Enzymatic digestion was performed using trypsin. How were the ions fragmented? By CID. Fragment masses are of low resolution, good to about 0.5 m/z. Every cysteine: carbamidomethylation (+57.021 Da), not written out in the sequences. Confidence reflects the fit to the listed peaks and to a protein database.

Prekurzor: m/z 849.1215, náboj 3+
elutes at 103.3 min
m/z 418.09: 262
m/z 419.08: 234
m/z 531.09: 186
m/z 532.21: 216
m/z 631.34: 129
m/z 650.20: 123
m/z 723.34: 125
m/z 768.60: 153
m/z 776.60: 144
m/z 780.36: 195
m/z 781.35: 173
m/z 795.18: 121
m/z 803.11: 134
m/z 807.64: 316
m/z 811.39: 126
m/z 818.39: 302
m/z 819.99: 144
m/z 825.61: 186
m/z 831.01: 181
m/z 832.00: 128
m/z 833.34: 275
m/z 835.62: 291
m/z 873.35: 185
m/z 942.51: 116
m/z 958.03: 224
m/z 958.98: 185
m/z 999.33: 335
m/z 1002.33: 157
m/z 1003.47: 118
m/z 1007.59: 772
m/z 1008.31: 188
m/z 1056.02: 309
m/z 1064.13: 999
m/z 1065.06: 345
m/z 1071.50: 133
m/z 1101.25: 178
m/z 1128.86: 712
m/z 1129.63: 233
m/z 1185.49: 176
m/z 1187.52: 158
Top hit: ELFLKEEISLLEDLNQVIEN(+0.98)R - leaning, 65%; else ELFLKEEISLLEDLNQVIENR(+0.98) - doubtful, 20%
Fragment annotation under the best match: y4 at 532.21, y5 or b5 at 631.34, b12++ at 723.34, y19+++ at 768.60, b13++ at 780.36, y14-H2O++ at 819.99, y7 at 873.35, y16++ or b16++ at 958.03, b8 at 1002.33, b8 iso1 at 1003.47, b17++ at 1007.59, b18++ at 1064.13, b9-H2O at 1071.50, y9 at 1101.25, b19++ at 1128.86